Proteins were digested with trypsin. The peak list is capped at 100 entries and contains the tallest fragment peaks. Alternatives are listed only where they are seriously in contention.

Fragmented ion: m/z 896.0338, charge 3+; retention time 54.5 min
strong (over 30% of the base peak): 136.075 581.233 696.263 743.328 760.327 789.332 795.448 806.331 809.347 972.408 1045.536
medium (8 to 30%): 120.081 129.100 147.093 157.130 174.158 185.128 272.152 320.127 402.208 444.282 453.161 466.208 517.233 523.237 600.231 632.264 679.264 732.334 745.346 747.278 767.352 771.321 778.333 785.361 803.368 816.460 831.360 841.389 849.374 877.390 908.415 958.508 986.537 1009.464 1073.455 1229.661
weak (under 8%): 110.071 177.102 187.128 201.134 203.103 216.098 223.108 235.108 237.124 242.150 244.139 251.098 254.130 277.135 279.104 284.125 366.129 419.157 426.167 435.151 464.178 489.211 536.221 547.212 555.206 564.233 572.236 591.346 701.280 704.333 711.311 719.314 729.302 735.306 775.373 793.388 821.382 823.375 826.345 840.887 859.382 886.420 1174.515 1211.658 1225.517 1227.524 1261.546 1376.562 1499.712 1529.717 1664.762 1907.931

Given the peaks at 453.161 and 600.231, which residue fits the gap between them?
For a gap of 147.070, the match is phenylalanine (F), with residue mass 147.068.

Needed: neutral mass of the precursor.
With 1.00728 as the proton mass, (m/z − 1.00728) × 3 = 2685.080 Da.

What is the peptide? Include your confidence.
SSYDFFSQSNFDSTTYLDN[Deamidated]GM[Oxidation]SR [confident, 99%]

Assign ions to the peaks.
466.208,y4
581.233,y5
696.263,y6
809.347,y7
972.408,y8
1073.455,y9
1174.515,y10
1261.546,y11
1376.562,y12
453.161,b4
600.231,b5
244.139,y2-H2O
402.208,y4-CH4SO
517.233,y5-CH4SO
632.264,y6-CH4SO
745.346,y7-CH4SO
908.415,y8-CH4SO
1009.464,y9-CH4SO
320.127,b3-H2O
435.151,b4-H2O
572.236,a5
366.129,internal-SYD
426.167,internal-YDF
464.178,internal-SNFD
120.081,imm F
136.075,imm Y

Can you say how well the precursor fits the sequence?
-0.6 ppm, based on a calculated m/z of 896.0344.

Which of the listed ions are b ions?
b4 and b5.

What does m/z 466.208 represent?
m/z 466.208 is y4: the last 4 residues (GMSR), charge 1+.